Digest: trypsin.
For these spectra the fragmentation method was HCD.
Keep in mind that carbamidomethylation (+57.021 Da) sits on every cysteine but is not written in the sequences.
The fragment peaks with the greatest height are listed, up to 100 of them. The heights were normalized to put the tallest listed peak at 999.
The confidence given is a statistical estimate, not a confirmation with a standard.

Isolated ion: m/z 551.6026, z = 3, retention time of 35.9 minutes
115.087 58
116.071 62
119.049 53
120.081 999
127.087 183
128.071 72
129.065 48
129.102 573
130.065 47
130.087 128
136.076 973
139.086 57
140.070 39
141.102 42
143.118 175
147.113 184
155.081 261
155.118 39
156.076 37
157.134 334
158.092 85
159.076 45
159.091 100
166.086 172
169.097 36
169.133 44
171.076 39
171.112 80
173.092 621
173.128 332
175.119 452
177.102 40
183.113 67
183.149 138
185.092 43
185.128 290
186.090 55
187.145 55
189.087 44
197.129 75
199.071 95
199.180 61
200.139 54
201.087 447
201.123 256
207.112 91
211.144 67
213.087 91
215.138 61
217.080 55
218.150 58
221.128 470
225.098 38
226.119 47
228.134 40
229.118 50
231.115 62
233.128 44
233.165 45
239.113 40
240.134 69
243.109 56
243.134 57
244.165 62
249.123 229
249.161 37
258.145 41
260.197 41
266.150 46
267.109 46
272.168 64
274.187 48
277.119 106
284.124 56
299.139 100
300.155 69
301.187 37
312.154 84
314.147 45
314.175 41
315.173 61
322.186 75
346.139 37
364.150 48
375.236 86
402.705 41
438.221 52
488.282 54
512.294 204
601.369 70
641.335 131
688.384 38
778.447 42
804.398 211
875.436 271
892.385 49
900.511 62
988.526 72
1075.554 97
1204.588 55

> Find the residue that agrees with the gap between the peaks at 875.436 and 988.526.
Here the gap is 113.090, a match for leucine or isoleucine (L/I) with its residue mass of 113.084.

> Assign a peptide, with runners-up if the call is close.
AETFESLAYEHTVR
Confidence in the match: secure
Other candidates: n/a

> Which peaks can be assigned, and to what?
120.081 immonium F | 136.076 immonium Y | 158.092 y1-NH3 | 173.092 a2 | 175.119 y1 | 201.087 b2 | 274.187 y2 | 284.124 b3-H2O | 346.139 internal FES-H2O | 364.150 internal FES | 375.236 y3 | 402.705 y6²⁺ | 438.221 y7²⁺ | 512.294 y4 | 641.335 y5 | 804.398 y6 | 875.436 y7 | 988.526 y8 | 1075.554 y9 | 1204.588 y10

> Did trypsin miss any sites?
It has none.

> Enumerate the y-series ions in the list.
y1, y2, y3, y4, y5, y6, y7, y8, y9 and y10.

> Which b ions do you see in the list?
b2.

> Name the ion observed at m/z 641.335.
That's y5 at m/z 641.335, in other words the last 5 residues (EHTVR), charge 1+.